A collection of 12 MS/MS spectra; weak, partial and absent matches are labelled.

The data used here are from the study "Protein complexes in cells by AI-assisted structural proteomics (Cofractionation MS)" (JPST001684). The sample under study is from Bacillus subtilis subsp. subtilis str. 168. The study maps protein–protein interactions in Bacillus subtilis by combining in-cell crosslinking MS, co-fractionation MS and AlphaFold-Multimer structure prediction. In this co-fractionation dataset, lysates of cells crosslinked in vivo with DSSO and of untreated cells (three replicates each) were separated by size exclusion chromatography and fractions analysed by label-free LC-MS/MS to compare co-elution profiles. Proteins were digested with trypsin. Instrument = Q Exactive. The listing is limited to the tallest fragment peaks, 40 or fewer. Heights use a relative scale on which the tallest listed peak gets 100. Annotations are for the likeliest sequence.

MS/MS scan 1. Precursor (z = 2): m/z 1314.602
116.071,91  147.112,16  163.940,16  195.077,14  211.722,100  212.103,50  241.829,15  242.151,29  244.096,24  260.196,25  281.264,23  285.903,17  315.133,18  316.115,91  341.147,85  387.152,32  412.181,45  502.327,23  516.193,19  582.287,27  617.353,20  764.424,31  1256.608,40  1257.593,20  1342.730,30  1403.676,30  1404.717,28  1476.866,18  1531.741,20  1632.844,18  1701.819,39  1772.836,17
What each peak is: none
First choice: no peptide assigned
Neutral mass: 2627.189 Da

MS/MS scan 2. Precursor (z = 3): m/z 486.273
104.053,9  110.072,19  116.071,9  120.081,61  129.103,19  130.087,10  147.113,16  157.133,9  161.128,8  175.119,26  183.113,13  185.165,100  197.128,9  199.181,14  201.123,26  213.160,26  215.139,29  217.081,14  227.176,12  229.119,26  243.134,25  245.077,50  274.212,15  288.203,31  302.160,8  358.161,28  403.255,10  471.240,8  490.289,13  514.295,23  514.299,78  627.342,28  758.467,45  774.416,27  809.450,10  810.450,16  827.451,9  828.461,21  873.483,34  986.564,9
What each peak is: 147.113 y_1 +K, 403.255 y_3 +LE(+14.02), 490.289 y_4 +S, 627.342 y_5 +H, 774.416 y_6 +F, 873.483 y_7 +V, 986.564 y_8 +I, 229.119 b_2 +ID, 358.161 b_3 +E, 471.240 b_4 +I, 129.103 y_1-H2O, 130.087 y_1-NH3, 201.123 a_2, 110.072 imm. H, 120.081 imm. F
First choice: IDEIIVFHSLE(+14.02)K
Probability correct: 90%
Modifications: methylation on E11 | Intensity explained: 35% | Neutral mass: 1455.797 Da

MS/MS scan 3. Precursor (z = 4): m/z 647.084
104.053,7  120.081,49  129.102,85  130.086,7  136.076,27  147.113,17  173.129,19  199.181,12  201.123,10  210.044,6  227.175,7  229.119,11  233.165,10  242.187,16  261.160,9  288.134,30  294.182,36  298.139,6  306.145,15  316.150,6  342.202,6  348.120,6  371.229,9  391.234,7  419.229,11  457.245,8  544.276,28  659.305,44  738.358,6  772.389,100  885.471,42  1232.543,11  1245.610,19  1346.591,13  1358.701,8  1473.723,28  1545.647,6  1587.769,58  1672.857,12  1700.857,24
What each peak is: 147.113 y_1 +K, 294.182 y_2 +F, 457.245 y_3 +Y, 544.276 y_4 +S, 659.305 y_5 +D, 772.389 y_6 +L, 885.471 y_7 +L, 242.187 b_2 +IK, 371.229 b_3 +E, 1245.610 b_10, 1358.701 b_11 +L, 1473.723 b_12 +D, 1587.769 b_13 +N, 1700.857 b_14 +L, 129.102 y_1-H2O, 130.086 y_1-NH3, 1672.857 a_14, 199.181 LL-CO internal, 201.123 LD-CO internal, 227.175 LL internal, 229.119 LD internal, 298.139 LDS-H2O internal, 316.150 LDS internal, 342.202 LLD internal, 120.081 imm. F, 136.076 imm. Y
First choice: IKEAYDRE(+14.02)PELDNLLLDSYFK
Probability correct: 25%
Close rivals: IKEAYDREPE(+14.02)LDNLLLDSYFK (25%); IKEAYDR(+14.02)EPELDNLLLDSYFK (15%); IKEAYD(+14.02)REPELDNLLLDSYFK (10%); none of these (25%)
Localization is not certain.
Neutral mass: 2584.307 Da

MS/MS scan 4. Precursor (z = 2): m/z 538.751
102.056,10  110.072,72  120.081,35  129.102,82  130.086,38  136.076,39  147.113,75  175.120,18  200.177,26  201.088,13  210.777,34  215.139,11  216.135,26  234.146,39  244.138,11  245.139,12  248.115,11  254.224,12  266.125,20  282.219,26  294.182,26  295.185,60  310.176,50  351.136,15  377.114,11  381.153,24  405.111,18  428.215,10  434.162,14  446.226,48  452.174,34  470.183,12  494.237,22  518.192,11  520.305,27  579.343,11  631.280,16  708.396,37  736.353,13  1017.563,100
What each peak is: 147.113 y_1 +K, 234.146 y_2 +S, 446.226 y_4 +PD, 266.125 b_3 +AGH, 405.111 b_4 +D(+23.96), 518.192 b_5 +I, 631.280 b_6 +I, 129.102 y_1-H2O, 130.086 y_1-NH3, 216.135 y_2-H2O, 428.215 y_4-H2O, 248.115 b_3-H2O, 377.114 a_4, 110.072 imm. H
First choice: AGHDIIPDSK with an aluminium ion in place of three protons (+23.958 Da) (unlocalised)
Probability correct: 90%
Neutral mass: 1075.487 Da

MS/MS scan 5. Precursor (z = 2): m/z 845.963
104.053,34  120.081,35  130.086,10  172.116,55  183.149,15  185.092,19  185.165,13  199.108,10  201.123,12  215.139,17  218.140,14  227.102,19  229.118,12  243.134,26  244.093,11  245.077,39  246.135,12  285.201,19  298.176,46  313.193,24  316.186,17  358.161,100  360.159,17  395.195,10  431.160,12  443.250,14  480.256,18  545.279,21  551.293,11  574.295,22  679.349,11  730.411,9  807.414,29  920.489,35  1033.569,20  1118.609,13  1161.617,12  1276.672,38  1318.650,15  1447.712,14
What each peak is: 480.256 y_4, 551.293 y_5 +A, 679.349 y_6 +Q, 807.414 y_7 +Q, 920.489 y_8 +L, 1033.569 y_9 +L, 1161.617 y_10 +Q, 1276.672 y_11 +D, 316.186 b_3 +TTL, 185.092 b_2-H2O, 298.176 b_3-H2O, 120.081 imm. F
First choice: TTLVDQLLQQAGTFR
Probability correct: 75%
Close rivals: none of these (25%)
Neutral mass: 1689.911 Da

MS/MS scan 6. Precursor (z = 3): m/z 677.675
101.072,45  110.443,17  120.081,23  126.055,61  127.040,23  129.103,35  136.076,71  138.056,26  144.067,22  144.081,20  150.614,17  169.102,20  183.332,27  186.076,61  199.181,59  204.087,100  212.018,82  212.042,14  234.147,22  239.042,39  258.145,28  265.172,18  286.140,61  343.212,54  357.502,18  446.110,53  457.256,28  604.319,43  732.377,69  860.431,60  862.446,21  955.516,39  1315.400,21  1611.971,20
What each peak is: 343.212 y_3 +PGR(+14.02), 457.256 y_4 +N, 604.319 y_5 +F, 732.377 y_6 +Q, 860.431 y_7 +Q, 199.181 a_2, 101.072 imm. Q, 120.081 imm. F
First choice: LLSEEEAASQIQQFNPGR(+14.02)
Probability correct: 40%
Close rivals: none of these (60%)
Neutral mass: 2030.003 Da

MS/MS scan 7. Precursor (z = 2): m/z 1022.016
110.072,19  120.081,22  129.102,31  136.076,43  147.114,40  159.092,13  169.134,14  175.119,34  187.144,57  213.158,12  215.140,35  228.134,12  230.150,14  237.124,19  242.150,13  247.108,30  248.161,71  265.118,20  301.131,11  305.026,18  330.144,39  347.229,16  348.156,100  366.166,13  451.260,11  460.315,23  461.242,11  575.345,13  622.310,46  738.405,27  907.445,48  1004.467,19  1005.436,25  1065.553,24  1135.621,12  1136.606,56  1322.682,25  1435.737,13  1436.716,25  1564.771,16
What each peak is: 147.114 y_1 +K, 248.161 y_2 +T, 347.229 y_3 +V, 460.315 y_4 +L, 575.345 y_5 +N(+0.98), 738.405 y_6 +Y, 1065.553 y_9 +NNV, 1136.606 y_10 +A, 1322.682 y_11 +W, 1436.716 y_12 +N, 1564.771 y_13 +Q, 265.118 b_2 +YT, 366.166 b_3 +T, 907.445 b_7, 129.102 y_1-H2O, 230.150 y_2-H2O, 247.108 b_2-H2O, 348.156 b_3-H2O, 461.242 b_4-H2O, 237.124 a_2, 187.144 TI-CO internal, 213.158 LV internal, 215.140 TI internal, 242.150 IQ internal, 301.131 NW internal, 136.076 imm. Y, 159.092 imm. W
First choice: YTTIQNWANNVYN(+0.98)LVTK
Probability correct: 99%
Modifications: deamidation on N13 | Intensity explained: 74% | Neutral mass: 2042.017 Da

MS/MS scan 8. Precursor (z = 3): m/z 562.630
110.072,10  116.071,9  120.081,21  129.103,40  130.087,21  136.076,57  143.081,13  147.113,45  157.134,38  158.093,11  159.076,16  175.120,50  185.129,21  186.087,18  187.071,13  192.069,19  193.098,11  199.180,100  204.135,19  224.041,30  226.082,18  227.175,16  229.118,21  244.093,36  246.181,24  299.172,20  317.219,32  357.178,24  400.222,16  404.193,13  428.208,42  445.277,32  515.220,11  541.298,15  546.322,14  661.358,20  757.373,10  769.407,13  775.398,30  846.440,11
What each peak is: 147.113 y_1 +K, 246.181 y_2 +V, 317.219 y_3 +A, 445.277 y_5 +GA, 546.322 y_6 +T, 661.358 y_7 +N(+0.98), 775.398 y_8 +N, 846.440 y_9 +A, 185.129 b_2 +LA, 299.172 b_3 +N, 428.208 b_4 +E, 541.298 b_5 +I, 769.407 b_7 +LD, 129.103 y_1-H2O, 130.087 y_1-NH3, 757.373 y_8-H2O, 157.134 a_2, 400.222 a_4, 357.178 NEI internal
First choice: LANEILDAANN(+0.98)TGAAVK
Probability correct: 90%
Close rivals: LANEILDAAN(+0.98)NTGAAVK (10%)
Localization is not certain.
Modifications: deamidation on N11 | Intensity explained: 48% | Neutral mass: 1684.868 Da

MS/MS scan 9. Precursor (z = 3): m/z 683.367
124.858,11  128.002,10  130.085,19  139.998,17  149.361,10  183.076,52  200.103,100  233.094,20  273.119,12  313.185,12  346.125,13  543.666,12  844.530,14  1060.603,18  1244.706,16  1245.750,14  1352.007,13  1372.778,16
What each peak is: 844.530 y_7, 1060.603 y_9 +TD, 1244.706 y_11 +AI, 1372.778 y_12 +Q, 200.103 b_2 +AQ, 130.085 y_1-NH3, 183.076 b_2-NH3, 233.094 MT internal, 313.185 IQA internal
First choice: AQMTMIQAITDALRTE(+14.02)LK
Probability correct: 25%
Close rivals: AQMTMIQAITDALR(+14.02)TELK (15%); none of these (60%)
Localization is not certain.
Neutral mass: 2047.079 Da

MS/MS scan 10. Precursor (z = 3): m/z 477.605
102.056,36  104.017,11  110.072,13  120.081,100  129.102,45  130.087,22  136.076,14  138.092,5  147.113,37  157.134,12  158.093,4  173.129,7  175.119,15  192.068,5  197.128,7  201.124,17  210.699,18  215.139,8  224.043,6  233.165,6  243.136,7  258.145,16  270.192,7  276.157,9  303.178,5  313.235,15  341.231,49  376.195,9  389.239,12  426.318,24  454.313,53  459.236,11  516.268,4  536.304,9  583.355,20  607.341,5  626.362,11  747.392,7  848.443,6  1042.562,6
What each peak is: 147.113 y_1 +K, 276.157 y_2 +E, 389.239 y_3 +I, 536.304 y_4 +F, 607.341 y_5 +A, 747.392 y_7 +GT(-18.01), 848.443 y_8 +T, 270.192 b_2 +RL, 341.231 b_3 +A, 454.313 b_4 +L, 583.355 b_5 +E, 1042.562 b_10, 129.102 y_1-H2O, 130.087 y_1-NH3, 258.145 y_2-H2O, 313.235 a_3, 426.318 a_4, 102.056 imm. E, 120.081 imm. F
First choice: RLALETGT(-18.01)AFIEK
Probability correct: 55%
Close rivals: RLALET(-18.01)GTAFIEK (30%)
Localization is not certain.
Neutral mass: 1429.793 Da

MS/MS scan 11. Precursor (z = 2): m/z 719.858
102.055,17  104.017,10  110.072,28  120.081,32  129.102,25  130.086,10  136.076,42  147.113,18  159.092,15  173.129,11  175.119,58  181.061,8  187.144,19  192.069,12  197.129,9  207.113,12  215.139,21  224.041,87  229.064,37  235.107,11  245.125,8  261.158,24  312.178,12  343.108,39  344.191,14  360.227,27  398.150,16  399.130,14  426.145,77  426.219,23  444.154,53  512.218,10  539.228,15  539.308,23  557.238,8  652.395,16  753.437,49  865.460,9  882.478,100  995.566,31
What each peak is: 175.119 y_1 +R, 312.178 y_2 +H, 426.219 y_3 +N, 539.308 y_4 +L, 652.395 y_5 +I, 753.437 y_6 +T, 882.478 y_7 +E, 995.566 y_8 +I, 229.064 b_2 +MN(-17.03), 343.108 b_3 +N, 444.154 b_4 +T, 557.238 b_5 +I, 865.460 y_7-NH3, 426.145 b_4-H2O, 539.228 b_5-H2O, 187.144 TI-CO internal, 197.129 TI-H2O internal, 215.139 TI internal, 102.055 imm. E, 110.072 imm. H
First choice: MN(-17.03)NTIETILNHR
Probability correct: 70%
Close rivals: none of these (30%)
Neutral mass: 1437.701 Da

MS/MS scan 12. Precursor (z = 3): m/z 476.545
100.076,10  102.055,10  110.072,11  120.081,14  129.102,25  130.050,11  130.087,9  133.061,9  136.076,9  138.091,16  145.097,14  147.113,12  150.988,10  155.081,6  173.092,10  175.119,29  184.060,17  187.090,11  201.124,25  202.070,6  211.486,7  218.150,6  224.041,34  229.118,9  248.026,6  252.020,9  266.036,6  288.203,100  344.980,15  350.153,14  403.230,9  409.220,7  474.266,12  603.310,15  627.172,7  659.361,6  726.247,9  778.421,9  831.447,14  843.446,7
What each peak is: 175.119 y_1 +R, 288.203 y_2 +I, 403.230 y_3 +D, 474.266 y_4 +A, 603.310 y_5 +E, 187.090 b_3++ +DKE, 726.247 b_6 +D(+23.96)DV, 102.055 imm. E
First choice: DKEDDVVEADIR with an aluminium ion in place of three protons (+23.958 Da); the site is not settled
Probability correct: 90%
Neutral mass: 1426.613 Da